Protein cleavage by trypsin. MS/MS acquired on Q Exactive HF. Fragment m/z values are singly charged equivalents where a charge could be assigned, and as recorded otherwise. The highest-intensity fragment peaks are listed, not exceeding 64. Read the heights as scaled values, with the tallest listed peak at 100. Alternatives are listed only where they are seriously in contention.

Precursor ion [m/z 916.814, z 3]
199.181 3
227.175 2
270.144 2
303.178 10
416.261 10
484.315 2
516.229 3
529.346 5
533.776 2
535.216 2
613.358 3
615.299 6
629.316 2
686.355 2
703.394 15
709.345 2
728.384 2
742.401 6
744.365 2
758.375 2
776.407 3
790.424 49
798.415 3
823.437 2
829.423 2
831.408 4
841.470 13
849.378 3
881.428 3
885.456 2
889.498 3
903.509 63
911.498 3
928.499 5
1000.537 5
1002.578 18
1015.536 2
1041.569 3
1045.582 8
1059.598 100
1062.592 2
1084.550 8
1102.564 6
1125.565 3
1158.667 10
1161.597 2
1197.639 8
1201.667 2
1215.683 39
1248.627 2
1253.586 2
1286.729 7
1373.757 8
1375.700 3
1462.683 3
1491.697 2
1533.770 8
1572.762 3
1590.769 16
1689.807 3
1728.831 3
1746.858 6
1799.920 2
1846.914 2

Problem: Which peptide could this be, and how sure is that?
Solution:
1. ILKEEEVSSSLC[Carbamidomethyl]SAGVGVISC[Propionamide]IIQR [90%]

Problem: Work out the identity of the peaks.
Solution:
199.18,a2
227.18,b2
303.18,y2
416.26,y3
484.32,b4
516.23,internal KEEE
529.35,y4
613.36,b5
703.39,y5
742.40,b6
758.38,b14-H2O^2
790.42,y6
841.47,b7
903.51,y7
928.50,b8
1002.58,y8
1015.54,b9
1059.60,y9
1084.55,b10-H2O
1102.56,b10
1158.67,y10
1197.64,b11-H2O
1215.68,y11
1286.73,y12
1373.76,y13
1572.76,b15-H2O
1590.77,b15
1746.86,b17

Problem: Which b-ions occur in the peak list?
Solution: b2, b4, b5, b6, b7, b8, b9, b10, b15 and b17.

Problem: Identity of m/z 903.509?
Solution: The peak at m/z 903.509 is the ion y7, which here means the last 7 residues (ISCIIQR), charge 1+.